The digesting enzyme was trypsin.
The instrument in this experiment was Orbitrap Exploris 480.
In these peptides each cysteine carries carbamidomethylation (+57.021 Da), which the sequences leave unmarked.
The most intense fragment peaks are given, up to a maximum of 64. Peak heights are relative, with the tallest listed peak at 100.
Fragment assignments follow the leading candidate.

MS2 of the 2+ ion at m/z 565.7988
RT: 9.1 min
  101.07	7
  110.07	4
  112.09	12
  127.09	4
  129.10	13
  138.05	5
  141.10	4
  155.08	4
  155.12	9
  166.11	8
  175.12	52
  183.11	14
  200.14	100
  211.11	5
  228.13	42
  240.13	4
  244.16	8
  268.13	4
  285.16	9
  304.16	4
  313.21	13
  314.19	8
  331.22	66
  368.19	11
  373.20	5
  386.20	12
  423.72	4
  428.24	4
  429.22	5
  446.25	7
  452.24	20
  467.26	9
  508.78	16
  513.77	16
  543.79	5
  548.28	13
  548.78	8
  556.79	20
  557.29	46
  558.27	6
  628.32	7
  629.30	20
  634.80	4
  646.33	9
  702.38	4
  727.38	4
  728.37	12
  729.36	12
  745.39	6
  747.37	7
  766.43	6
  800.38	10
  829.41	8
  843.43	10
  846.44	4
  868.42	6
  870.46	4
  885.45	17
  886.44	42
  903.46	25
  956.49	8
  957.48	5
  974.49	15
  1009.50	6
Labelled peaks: 175.12 = y1 +R; 331.22 = y2 +R; 446.25 = y3 +D; 646.33 = y5 +AE; 745.39 = y6 +V; 373.20 = y6++; 846.44 = y7 +T; 423.72 = y7++; 903.46 = y8 +G; 452.24 = y8++; 508.78 = y9++ +L; 228.13 = b2 +NL; 285.16 = b3 +G; 386.20 = b4 +T; 800.38 = b8; 956.49 = b9 +R; 313.21 = y2-H2O; 314.19 = y2-NH3; 428.24 = y3-H2O; 429.22 = y3-NH3; 628.32 = y5-H2O; 629.30 = y5-NH3; 727.38 = y6-H2O; 728.37 = y6-NH3; 829.41 = y7-NH3; 885.45 = y8-H2O; 886.44 = y8-NH3; 211.11 = b2-NH3; 268.13 = b3-NH3; 368.19 = b4-H2O; 467.26 = b5-H2O; 200.14 = a2; 556.79 = precursor-H2O++; 557.29 = precursor-NH3++; 112.09 = imm R-NH3
Likeliest peptide: NLGTVAEDRR [99%]
Formula: C45H79N17O17 | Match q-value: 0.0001 | Residues the ladder does not order: A6-E7